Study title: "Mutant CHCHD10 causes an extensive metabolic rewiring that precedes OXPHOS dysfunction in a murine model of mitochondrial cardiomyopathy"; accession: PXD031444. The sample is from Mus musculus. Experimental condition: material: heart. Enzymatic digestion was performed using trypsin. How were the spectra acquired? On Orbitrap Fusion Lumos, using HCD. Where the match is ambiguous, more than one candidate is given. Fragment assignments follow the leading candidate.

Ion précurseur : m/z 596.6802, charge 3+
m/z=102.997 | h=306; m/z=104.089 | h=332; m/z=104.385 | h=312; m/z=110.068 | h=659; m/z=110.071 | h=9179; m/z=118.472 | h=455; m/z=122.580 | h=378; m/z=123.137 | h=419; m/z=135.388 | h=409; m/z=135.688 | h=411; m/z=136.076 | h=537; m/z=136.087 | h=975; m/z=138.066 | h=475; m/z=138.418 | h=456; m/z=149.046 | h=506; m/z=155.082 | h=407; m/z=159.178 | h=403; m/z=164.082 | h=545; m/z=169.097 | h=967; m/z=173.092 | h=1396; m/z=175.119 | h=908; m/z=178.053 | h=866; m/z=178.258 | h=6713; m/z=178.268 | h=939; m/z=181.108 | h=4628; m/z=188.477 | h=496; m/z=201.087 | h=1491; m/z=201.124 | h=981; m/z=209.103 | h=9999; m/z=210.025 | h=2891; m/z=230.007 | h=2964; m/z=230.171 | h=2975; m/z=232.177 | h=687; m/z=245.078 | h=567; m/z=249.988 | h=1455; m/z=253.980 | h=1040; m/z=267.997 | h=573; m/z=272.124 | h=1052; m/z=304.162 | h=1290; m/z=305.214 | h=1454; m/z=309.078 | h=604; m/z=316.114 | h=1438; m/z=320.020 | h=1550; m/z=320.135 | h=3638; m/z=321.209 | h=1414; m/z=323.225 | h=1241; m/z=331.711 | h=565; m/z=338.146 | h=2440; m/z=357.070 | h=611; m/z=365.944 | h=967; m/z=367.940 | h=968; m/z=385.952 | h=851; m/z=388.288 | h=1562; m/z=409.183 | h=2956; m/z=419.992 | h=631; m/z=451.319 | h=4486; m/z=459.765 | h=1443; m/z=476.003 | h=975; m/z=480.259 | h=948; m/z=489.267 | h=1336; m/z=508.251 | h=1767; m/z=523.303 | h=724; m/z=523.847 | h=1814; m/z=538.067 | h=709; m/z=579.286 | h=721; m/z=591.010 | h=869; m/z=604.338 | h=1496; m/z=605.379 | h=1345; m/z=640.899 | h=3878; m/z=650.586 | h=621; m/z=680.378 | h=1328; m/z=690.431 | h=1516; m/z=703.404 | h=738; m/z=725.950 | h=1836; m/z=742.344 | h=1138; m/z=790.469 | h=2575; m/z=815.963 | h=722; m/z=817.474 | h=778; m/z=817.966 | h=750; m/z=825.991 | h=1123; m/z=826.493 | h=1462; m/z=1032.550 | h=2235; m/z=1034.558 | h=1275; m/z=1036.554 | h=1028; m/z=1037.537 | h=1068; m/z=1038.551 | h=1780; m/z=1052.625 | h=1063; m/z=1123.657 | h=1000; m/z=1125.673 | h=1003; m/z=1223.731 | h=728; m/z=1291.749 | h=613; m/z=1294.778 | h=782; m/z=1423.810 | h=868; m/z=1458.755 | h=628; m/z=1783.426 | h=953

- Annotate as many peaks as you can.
  451.32 = y1+ +K[TMTpro], 523.85 = y3++ +YK[TMTpro], 605.38 = y4++ +Y, 640.90 = y5++ +A, 690.43 = y6++ +V, 725.95 = y7++ +A, 790.47 = y8++ +E, 825.99 = y9++ +A, 209.10 = b2+ +HA, 338.15 = b3+ +E, 409.18 = b4+ +A, 508.25 = b5+ +V, 579.29 = b6+ +A, 817.47 = y9-NH3++, 320.14 = b3-H2O+, 181.11 = a2+, 480.26 = a5+, 591.01 = prec-NH3+++, 173.09 = internal AE-CO, 201.09 = internal AE, 272.12 = internal AEA, 110.07 = immonium H, 136.08 = immonium Y, 305.21 = cleaved tag, 826.49 = y9++ isotope

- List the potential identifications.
  - HAEAVAYYK[TMTpro]K[TMTpro] (99%)

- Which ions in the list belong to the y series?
  y1, y3, y4, y5, y6, y7, y8 and y9.

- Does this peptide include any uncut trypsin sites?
  1 missed, following K9.

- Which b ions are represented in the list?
  b2, b3, b4, b5 and b6.

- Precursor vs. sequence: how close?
  The theoretical m/z is 596.6815, which gives an error of -2.2 ppm.